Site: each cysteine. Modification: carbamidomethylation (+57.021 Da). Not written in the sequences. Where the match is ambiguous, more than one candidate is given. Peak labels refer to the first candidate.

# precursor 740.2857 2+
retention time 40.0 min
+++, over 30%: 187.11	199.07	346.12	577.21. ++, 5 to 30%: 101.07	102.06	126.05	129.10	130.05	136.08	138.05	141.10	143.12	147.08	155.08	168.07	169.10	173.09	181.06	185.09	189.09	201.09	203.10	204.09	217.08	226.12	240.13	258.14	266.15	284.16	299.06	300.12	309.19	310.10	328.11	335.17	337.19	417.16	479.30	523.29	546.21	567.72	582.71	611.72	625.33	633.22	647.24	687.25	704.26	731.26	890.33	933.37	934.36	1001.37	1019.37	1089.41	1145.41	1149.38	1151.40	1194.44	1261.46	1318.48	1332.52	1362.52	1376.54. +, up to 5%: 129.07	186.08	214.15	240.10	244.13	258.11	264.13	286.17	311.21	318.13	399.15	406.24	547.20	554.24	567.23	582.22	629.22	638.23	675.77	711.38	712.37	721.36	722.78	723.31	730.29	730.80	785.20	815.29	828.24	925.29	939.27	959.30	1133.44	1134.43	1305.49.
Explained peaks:
417.16: y3+ +TCH
1134.43: y10+
567.72: y10++
217.08: b2+ +SE
346.12: b3+ +E
546.21: b5+ +EA
633.22: b6+ +S
934.36: b9+ +VDS
399.15: y3-H2O+
199.07: b2-H2O+
328.11: b3-H2O+
189.09: a2+
318.13: a3+
731.26: precursor-H2O++
102.06: imm E
ID: SEEEASVDSETCH
Posterior probability: 0.90
Competing matches: none in contention
Modified residues: only the fixed ones
Elemental formula: C56H86N16O29S
Monoisotopic mass: 1478.5467 Da
Precursor error: +6.8 ppm
Measured neutral mass: 1478.557 Da

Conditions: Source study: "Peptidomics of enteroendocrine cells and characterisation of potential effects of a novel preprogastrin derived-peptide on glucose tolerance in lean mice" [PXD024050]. The material is from Mus musculus. The experiment did not involve protease digestion of the sample. The instrument used was Q Exactive.